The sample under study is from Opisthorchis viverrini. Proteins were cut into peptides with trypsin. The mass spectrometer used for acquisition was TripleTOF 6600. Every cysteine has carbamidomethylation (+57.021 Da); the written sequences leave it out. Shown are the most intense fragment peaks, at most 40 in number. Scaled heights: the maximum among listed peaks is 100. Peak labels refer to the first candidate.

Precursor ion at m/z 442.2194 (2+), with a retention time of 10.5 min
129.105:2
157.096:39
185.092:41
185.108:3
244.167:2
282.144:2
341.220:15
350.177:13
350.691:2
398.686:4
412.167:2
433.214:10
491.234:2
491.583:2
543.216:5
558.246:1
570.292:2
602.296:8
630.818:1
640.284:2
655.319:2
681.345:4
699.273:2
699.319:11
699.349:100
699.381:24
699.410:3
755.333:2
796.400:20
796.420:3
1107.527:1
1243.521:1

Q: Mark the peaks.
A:
y2: 244.167
y3: 341.220
y5: 602.296
y6: 699.349
y6++: 350.177
y7: 796.400
b2: 185.092
b3: 282.144
b5: 543.216
y1-H2O: 129.105
y6-H2O: 681.345
a2: 157.096
precursor-H2O++: 433.214

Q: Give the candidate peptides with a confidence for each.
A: SPPCTPPK, 99%

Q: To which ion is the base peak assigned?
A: That's y6 at m/z 699.349, in other words the last 6 residues (PCTPPK), charge 1+.

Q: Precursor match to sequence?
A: Using the theoretical m/z of 442.2207, one obtains an error of -3.0 ppm.

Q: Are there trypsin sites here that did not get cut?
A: No site was missed.

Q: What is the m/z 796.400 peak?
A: The annotation at m/z 796.400 is y7, which stands for the last 7 residues (PPCTPPK), charge 1+.